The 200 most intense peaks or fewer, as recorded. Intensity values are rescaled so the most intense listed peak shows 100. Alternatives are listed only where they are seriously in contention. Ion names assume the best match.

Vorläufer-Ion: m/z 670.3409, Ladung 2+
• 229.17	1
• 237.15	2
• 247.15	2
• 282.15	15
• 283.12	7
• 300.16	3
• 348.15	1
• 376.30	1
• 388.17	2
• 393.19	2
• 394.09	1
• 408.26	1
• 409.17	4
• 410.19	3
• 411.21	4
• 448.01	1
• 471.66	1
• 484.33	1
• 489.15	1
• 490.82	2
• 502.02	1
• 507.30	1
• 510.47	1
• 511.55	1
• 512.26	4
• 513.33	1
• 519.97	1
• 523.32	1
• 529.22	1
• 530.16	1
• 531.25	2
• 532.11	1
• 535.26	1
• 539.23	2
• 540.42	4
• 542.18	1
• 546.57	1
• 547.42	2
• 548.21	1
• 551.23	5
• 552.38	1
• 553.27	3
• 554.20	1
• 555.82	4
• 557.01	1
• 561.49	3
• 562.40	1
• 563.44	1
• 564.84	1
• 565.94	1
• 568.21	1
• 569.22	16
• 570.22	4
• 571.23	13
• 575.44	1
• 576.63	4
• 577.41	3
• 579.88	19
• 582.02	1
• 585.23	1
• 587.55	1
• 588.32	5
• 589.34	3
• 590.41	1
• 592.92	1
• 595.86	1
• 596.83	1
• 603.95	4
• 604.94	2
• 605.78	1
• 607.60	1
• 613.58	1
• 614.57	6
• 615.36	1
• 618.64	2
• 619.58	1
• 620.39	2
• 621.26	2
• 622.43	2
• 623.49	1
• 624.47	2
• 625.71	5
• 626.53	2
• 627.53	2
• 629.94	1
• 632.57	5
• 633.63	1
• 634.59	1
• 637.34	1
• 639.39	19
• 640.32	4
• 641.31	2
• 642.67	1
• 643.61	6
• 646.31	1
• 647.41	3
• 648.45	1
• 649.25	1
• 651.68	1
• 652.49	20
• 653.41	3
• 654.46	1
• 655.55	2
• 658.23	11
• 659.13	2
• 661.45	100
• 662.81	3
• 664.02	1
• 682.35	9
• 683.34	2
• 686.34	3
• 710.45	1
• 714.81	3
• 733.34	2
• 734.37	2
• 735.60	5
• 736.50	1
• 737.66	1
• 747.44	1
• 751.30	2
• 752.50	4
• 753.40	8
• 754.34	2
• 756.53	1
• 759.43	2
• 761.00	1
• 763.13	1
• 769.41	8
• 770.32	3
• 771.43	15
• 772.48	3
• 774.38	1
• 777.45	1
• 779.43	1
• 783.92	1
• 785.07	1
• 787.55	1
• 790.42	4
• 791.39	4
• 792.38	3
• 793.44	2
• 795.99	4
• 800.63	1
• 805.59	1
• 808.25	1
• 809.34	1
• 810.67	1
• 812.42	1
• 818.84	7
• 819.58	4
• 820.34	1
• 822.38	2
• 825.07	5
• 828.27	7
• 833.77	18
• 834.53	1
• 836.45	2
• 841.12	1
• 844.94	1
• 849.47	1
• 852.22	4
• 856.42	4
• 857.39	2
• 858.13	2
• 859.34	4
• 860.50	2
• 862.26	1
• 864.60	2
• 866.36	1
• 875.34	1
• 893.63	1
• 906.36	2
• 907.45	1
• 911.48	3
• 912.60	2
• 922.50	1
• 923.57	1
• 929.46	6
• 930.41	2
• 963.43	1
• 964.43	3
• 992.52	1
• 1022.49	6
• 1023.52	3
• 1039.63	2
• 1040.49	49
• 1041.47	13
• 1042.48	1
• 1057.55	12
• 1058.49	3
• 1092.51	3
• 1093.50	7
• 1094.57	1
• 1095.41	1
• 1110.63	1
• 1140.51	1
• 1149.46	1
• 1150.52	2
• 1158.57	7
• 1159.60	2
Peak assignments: y3 +QTY (411.21), y4 +T (512.26), y5 +G (569.22), y6 +L (682.35), y7 +S (769.41), y8 +S (856.42), y10 +PS (1040.49), b3 +VTV (300.16), b6 +PSS (571.23), b7 +S (658.23), b8 +L (771.43), b10 +GT (929.46), b11 +Q (1057.55), b12 +T (1158.57), y5-H2O (551.23), y7-H2O (751.30), y10-H2O (1022.49), b3-H2O (282.15), b6-H2O (553.27), b8-H2O (753.40), b10-H2O (911.48), prec-H2O^2 (661.45), y4 M+1 (513.33), y5-H2O M+1 (552.38), b6-H2O M+1 (554.20), y5 M+1 (570.22), b7 M+1 (659.13), y6 M+1 (683.34), b8-H2O M+1 (754.34), y7 M+1 (770.32), b8 M+1 (772.48), y8 M+1 (857.39), b10-H2O M+1 (912.60), b10 M+1 (930.41), y10 M+1 (1041.47), b11 M+1 (1058.49), b12 M+1 (1159.60)
Plausible peptides:
1. VTVPSSSLGTQTY | 99%
Matched intensity: 47%; Backbone bonds with an ion: 9 of 12; Precursor neutral mass: 1338.667 Da; Termini: one end was not made by the enzyme; Order taken from the database: V1-V3, P4-S5

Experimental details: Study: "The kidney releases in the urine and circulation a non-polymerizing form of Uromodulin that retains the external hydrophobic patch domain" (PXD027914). The sample was prepared from Homo sapiens. Conditions of this sample: method: Orbitrap Fusion Lumos, chymotrypsin digest, CID. Digestion of the proteins employed chymotrypsin. For these spectra the fragmentation method was CID. Fragments were measured at unit resolution, so match them within 0.5 m/z.